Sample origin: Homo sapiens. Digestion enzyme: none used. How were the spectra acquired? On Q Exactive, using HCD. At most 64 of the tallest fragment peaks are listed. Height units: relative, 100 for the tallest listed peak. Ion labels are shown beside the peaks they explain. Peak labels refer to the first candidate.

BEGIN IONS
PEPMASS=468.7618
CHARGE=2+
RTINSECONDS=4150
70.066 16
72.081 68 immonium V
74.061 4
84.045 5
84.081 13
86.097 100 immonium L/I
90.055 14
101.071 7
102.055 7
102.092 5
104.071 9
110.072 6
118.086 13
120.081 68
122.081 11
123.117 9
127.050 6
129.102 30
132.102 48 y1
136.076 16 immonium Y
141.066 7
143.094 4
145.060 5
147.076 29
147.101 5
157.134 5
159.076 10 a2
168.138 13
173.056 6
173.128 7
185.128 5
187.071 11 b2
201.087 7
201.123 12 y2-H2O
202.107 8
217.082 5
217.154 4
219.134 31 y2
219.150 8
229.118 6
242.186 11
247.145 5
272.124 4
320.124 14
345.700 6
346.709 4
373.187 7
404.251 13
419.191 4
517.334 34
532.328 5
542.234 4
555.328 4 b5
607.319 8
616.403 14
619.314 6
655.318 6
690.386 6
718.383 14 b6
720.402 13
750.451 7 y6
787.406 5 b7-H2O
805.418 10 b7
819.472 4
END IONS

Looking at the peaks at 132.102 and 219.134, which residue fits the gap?
They sit 87.032 apart, and that matches serine (S) (residue mass 87.032).

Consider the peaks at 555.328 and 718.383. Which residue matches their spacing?
Observed difference: 163.055. Matching residue: tyrosine (Y). Residue mass: 163.063.

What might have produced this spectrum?
ADVRLYSL - 90%

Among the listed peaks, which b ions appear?
b2, b5, b6 and b7.

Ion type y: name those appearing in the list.
y1, y2 and y6.

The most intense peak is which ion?
The ion at m/z 86.097 is immonium L/I, corresponding to the immonium ion of leucine or isoleucine.